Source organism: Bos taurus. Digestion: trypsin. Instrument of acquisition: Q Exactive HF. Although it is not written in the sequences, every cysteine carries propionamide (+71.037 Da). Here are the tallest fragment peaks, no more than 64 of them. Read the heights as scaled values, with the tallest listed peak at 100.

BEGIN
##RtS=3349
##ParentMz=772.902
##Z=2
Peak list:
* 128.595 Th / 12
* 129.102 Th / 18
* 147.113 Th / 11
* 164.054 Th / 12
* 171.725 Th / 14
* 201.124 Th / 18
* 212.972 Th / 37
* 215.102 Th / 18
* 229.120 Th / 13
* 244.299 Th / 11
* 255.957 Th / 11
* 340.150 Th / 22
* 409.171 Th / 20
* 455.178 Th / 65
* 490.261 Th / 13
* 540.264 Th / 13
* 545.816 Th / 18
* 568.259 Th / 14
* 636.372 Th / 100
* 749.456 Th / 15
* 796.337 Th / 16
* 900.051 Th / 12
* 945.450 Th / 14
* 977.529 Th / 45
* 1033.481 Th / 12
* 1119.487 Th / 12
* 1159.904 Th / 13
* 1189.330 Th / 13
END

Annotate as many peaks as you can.
y1 +K at 147.113; y5 at 636.372; y6 +I at 749.456; y9++ +INN at 545.816; b3 +(pyro)-QDL at 340.150; b4 +D at 455.178; b5 +I at 568.259; y1-H2O at 129.102; a5 at 540.264; internal DL-CO at 201.124; internal DL at 229.120

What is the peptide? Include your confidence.
(pyro)-QDLDINNIPTYKK
How sure: very strong